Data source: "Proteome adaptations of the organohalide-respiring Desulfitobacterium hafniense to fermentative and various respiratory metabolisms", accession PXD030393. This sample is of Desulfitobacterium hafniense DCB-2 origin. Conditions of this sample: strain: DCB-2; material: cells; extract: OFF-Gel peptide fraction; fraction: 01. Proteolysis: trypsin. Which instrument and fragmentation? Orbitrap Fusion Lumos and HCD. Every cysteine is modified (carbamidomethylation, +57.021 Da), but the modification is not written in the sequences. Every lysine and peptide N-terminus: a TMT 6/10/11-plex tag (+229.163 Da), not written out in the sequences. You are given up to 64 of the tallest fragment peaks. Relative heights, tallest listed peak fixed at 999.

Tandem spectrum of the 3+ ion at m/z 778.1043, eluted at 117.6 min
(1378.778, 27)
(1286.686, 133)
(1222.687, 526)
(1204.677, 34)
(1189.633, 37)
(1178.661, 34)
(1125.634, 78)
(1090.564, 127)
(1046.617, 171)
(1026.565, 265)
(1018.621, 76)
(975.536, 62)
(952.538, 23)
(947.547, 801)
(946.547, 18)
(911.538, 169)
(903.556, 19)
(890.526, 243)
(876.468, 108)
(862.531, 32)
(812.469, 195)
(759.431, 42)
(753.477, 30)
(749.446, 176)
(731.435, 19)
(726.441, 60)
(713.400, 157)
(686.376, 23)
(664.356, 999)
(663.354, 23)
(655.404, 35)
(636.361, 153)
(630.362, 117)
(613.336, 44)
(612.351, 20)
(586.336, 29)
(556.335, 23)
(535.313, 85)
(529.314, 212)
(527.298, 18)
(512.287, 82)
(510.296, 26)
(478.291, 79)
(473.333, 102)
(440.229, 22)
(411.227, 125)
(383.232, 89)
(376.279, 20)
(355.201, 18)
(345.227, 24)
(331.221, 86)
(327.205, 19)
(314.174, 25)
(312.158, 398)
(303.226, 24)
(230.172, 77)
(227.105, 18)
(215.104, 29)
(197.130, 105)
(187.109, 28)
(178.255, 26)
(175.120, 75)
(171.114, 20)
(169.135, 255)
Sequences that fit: {"TFGEIIGVPVDVVM[+15.9949]TPSGLR": "confident"}
Modifications: oxidation on M14 | Theoretical neutral mass: 2331.2711 Da | Precursor mass error: +8.6 ppm | Cleavages seen: 15 of 19 | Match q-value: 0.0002 | Protein match: Flagellar biosynthesis protein FlhF (Dhaf_4133, B8FTQ0) | Stretches of unproven order: V13-M14, P16-S17, G18-L19
Labelled peaks: 169.135 is VP-CO internal; 171.114 is IG internal; 175.120 is y1+; 187.109 is VD-CO internal; 197.130 is VP internal; 215.104 is VD internal; 230.172 is cleaved tag; 303.226 is a1+; 312.158 is PVD internal; 314.174 is VDV internal; 331.221 is b1+; 345.227 is y3+; 355.201 is PSGL internal; 411.227 is VPVD internal; 478.291 is b2+; 510.296 is PVDVV internal; 512.287 is y5-NH3+; 529.314 is y5+; 535.313 is b3+; 612.351 is y6-H2O+; 613.336 is y6-NH3+; 630.362 is y6+; 636.361 is a4+; 664.356 is b4+; 713.400 is y7-CH4SO+; 759.431 is b5-H2O+; 812.469 is y8-CH4SO+; 862.531 is a6+; 876.468 is y8+; 890.526 is b6+; 911.538 is y9-CH4SO+; 947.547 is b7+; 975.536 is y9+; 1018.621 is a8+; 1026.565 is y10-CH4SO+; 1046.617 is b8+; 1090.564 is y10+; 1125.634 is y11-CH4SO+; 1189.633 is y11+; 1222.687 is y12-CH4SO+; 1286.686 is y12+; 1378.778 is y14-CH4SO+
Looks chimeric with: TPGAVAPEVNGLPPASITNPSLVIIPK, charge 4, m/z 778.47; its peaks: 376.279 is y1+; 473.333 is y2+; 556.335 is b4+; 655.404 is b5+; 726.441 is b6+; 952.538 is b8+